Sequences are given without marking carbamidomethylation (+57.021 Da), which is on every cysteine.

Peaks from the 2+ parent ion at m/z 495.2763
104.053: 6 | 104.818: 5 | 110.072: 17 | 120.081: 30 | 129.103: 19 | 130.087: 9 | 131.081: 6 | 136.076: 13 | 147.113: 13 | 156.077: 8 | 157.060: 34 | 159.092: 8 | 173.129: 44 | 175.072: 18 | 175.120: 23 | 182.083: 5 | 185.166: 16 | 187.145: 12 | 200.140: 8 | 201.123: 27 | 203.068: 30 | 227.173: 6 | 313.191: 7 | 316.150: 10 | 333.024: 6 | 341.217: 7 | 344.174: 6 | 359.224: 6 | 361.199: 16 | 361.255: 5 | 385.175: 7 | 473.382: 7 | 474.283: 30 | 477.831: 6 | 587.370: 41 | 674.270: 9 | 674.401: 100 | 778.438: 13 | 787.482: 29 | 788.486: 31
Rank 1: SDLSLLWR
Probability: 0.99
Not ruled out: none close
PTMs: none | Molecular formula: C45H72N12O13 | Bonds covered: 6 of 7 | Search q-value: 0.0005 | Neutral mass: 988.538 Da | Residues whose order the peaks leave open: S1-D2
Peak assignments: 159.092 = W immonium, 173.129 = internal-LS-28, 175.072 = a2, 175.120 = y1, 201.123 = internal-LS, 203.068 = b2, 316.150 = b3, 344.174 = y2-17, 361.199 = y2, 385.175 = b4-18, 474.283 = y3, 587.370 = y4, 674.401 = y5, 787.482 = y6

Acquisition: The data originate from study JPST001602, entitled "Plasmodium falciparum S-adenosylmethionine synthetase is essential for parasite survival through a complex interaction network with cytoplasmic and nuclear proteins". Digestion of the proteins employed trypsin. MS2 fragmentation method: HCD.